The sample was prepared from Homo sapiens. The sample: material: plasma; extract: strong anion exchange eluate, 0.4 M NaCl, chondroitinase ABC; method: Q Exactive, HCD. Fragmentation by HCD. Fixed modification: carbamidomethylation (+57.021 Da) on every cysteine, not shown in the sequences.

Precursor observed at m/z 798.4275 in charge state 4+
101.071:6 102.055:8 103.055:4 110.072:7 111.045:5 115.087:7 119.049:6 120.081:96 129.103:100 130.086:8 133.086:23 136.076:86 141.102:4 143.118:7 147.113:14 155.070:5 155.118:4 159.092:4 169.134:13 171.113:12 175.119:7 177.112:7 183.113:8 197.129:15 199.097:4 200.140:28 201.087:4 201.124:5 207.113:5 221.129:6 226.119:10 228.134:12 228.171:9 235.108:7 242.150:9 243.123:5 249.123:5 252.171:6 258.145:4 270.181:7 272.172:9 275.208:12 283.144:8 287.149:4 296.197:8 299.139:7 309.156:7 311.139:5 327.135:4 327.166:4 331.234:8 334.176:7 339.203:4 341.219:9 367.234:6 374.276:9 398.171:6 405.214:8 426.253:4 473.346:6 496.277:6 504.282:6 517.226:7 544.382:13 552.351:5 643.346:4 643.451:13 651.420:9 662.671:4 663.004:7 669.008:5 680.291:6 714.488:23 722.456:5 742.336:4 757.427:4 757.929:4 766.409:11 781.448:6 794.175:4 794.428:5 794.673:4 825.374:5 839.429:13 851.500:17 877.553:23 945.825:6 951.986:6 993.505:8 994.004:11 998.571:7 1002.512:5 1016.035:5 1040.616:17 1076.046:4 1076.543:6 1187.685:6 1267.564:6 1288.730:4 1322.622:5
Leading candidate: NLKPVVAEFYGSKEDPQTFYYAVAVVKK, confident
Modifications: none; Explained intensity: 80%; Protein match: Serotransferrin (TF, P02787); Neutral mass: 3189.681 Da
Fragment ions:
129.103 → y1-H2O
120.081 → imm. F
136.076 → imm. Y
200.140 → a2
714.488 → y7
877.553 → y8
1040.616 → y9
851.500 → b8
197.129 → internal-PV
147.113 → y1
643.451 → y6
839.429 → b15++
169.134 → internal-PV-CO
544.382 → y5
275.208 → y2
228.134 → b2
171.113 → internal-VA
994.004 → b18-NH3++
226.119 → internal-PQ
228.171 → internal-VK
341.219 → internal-AVAV
374.276 → y3
651.420 → b6
242.150 → internal-AVA
296.197 → internal-PVV
405.214 → internal-YAVA
283.144 → internal-FY-CO
102.055 → imm. E
993.505 → b18-H2O++
130.086 → y1-NH3
334.176 → internal-YAV
309.156 → internal-PQT-H2O
998.571 → b9
143.118 → internal-VA-CO
270.181 → internal-VVA
299.139 → internal-YY-CO
235.108 → internal-YA
101.071 → imm. Q
496.277 → internal-PVVAE
1076.543 → b19++ 13C
473.346 → y4
221.129 → internal-TF-CO
367.234 → internal-PVVA
1187.685 → y10
951.986 → b17++
945.825 → y25+++
398.171 → internal-YYA
722.456 → b7
1002.512 → b18++
249.123 → internal-TF
794.428 → precursor-NH3++++ 13C
207.113 → internal-YA-CO
552.351 → b5
311.139 → internal-FY
327.135 → internal-YY
794.673 → precursor-NH3++++ 13C2
643.346 → internal-PVVAEF
327.166 → internal-PQT
757.929 → y13++ 13C
794.175 → precursor-NH3++++
201.087 → internal-AE
339.203 → b3-NH3
757.427 → y13++
258.145 → internal-KE
1288.730 → y11
426.253 → b8++
1076.046 → b19++